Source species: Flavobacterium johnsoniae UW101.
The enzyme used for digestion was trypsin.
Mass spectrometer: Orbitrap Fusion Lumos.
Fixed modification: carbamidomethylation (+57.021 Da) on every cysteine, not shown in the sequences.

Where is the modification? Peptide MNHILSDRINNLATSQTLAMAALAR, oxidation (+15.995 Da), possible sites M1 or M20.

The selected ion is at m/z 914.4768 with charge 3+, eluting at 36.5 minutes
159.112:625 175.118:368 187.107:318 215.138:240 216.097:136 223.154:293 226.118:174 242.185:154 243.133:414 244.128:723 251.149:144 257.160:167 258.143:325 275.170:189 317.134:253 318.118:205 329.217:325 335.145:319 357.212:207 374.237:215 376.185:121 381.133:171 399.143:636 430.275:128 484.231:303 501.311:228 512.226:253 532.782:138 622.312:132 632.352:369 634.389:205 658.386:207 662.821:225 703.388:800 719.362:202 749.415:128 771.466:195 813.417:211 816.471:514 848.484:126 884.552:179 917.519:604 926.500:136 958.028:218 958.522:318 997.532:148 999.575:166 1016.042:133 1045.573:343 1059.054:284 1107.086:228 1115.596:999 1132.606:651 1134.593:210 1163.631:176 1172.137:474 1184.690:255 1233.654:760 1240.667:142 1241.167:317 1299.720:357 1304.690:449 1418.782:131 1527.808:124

M1 fits y7 at 703.388, y21(2+) at 1115.596 and y12 at 1233.654; the alternative, M20, fails to. Modification site M1, peptide M[Oxidation]NHILSDRINNLATSQTLAMAALAR.

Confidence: 90%
Peak identities: 1115.596 -> y21(2+), 703.388 -> y7, 1233.654 -> y12, 1132.606 -> y11, 399.143 -> b3, 917.519 -> y9, 816.471 -> y8, 1172.137 -> y22(2+), 1304.690 -> y13, 632.352 -> y6, 175.118 -> y1, 1045.573 -> y10, 335.145 -> b3-CH4SO, 958.522 -> y18(2+)+i, 1241.167 -> y23(2+)+i, 484.231 -> a4, 223.154 -> int HI-CO, 1059.054 -> y20(2+), 512.226 -> b4, 215.138 -> int TL, 501.311 -> y5, 1107.086 -> y21-NH3(2+), 662.821 -> b11(2+), 958.028 -> y18(2+), 719.362 -> b12(2+), 1163.631 -> y22-NH3(2+), 381.133 -> b3-H2O, 251.149 -> int HI, 1240.667 -> y23(2+), 216.097 -> int SQ, 430.275 -> y4